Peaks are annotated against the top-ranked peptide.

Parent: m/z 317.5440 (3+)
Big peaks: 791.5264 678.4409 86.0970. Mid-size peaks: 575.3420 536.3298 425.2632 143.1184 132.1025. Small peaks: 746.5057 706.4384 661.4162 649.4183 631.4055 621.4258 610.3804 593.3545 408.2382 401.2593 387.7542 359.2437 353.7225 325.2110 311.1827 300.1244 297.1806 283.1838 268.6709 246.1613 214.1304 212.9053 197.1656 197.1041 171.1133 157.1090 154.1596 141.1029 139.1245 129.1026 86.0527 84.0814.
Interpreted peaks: 132.1025 is y1+, 214.1304 is b2+, 311.1827 is b3+, 408.2382 is b4+, 536.3298 is b5+, 268.6709 is b5++, 593.3545 is b6+, 297.1806 is b6++, 706.4384 is b7+, 353.7225 is b7++, 197.1041 is b2-NH3+, 575.3420 is b6-H2O+, 401.2593 is b8-H2O++, 678.4409 is a7+, 143.1184 is internal GI-CO, 171.1133 is internal GI, 84.0814 is immonium K-NH3, 86.0970 is immonium L/I
Plausible peptides:
#1 RGPPKGILL (confidence 99%)
Calculated monoisotopic mass: 949.6073 Da | Precursor error: +3.0 ppm | Explained intensity: 64% | Cleavages seen: 7 of 8 | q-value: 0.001 | Source protein: Fidgetin-like protein 1 (FIGNL1, Q6PIW4) | Protein positions: 431-439 | Protein's organism: Homo sapiens | Measured neutral mass: 949.610 Da | Stretches of unproven order: R1-G2

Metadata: Species sampled: Homo sapiens. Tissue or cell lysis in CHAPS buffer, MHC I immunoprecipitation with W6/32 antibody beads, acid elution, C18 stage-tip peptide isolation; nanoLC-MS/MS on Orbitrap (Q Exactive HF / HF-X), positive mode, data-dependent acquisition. Sample conditions: extract: MHC class I immunoprecipitated peptides. Digestion: none; peptides measured without protease treatment.